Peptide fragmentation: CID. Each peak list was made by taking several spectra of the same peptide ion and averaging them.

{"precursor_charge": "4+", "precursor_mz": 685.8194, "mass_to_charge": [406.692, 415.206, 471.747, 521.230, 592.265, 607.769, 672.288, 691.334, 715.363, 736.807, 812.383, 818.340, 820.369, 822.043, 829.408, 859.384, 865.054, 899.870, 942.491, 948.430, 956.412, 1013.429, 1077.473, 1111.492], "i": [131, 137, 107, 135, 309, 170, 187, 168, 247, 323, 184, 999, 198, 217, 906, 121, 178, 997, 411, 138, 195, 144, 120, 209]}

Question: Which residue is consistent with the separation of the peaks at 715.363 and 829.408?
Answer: Between the peaks lies a gap of 114.045, matching asparagine (N), for which the residue mass is 114.043.

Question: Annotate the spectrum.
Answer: 818.34 y13++, 899.87 y14++, 829.41 b7, 942.49 b8, 736.81 y12++, 592.27 y5, 715.36 b6, 822.04 y20+++, 1111.49 y18++, 820.37 y7, 956.41 y15++, 672.29 y11++, 812.38 b7-NH3, 865.05 y21+++, 607.77 y10++, 691.33 y6, 1013.43 y16++, 948.43 y8, 415.21 b7++, 521.23 y4, 406.69 b7-NH3++, 1077.47 y9, 471.75 b8++

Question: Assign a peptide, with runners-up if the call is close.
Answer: FENKPVNIYYEEHEQEVAENMK
ID confidence: 0.99
Close rivals: none

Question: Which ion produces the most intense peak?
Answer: What appears at m/z 818.340 is y13++, namely the last 13 residues (YEEHEQEVAENMK), charge 2+.